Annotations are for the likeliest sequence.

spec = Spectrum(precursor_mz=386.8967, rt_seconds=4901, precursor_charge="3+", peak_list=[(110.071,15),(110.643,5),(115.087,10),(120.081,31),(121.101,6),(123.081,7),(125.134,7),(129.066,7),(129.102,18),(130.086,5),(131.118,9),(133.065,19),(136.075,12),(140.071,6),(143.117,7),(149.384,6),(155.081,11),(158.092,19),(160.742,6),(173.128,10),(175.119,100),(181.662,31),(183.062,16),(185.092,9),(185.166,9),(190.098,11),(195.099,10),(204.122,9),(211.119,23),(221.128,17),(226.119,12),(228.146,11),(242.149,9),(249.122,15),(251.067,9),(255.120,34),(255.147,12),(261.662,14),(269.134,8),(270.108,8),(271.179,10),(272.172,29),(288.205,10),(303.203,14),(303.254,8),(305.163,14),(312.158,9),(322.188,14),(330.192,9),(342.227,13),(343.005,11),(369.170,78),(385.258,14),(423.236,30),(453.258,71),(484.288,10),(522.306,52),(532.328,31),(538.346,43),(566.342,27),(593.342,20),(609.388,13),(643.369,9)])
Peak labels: 175.119 [y(1) +R] | 322.188 [y(2) +F] | 423.236 [y(3) +T] | 522.306 [y(4) +V] | 593.342 [y(5) +A] | 228.146 [b(2) +AR] | 453.258 [b(4) +PQ] | 566.342 [b(5) +L] | 158.092 [y(1)-NH3] | 305.163 [y(2)-NH3] | 211.119 [b(2)-NH3] | 538.346 [a(5)] | 120.081 [Imm-F]
Putative IDs:
1. ARPQLAVTFR, probability 0.99
PTMs: none | Calculated mass: 1157.6669 Da | Share of listed intensity explained: 41% | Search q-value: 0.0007 | From protein: Conserved protein (Rv1875, O07754) | Taxon: Mycobacterium tuberculosis | Residues the ladder does not order: A1-R2, P3-Q4

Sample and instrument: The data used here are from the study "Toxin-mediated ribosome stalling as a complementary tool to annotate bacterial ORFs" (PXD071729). Taxon: Mycobacterium tuberculosis H37Rv. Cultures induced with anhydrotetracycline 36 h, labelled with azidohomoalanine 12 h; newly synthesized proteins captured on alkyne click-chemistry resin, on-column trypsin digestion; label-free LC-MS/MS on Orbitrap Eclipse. Proteolysis: trypsin. Data were collected on Orbitrap Eclipse.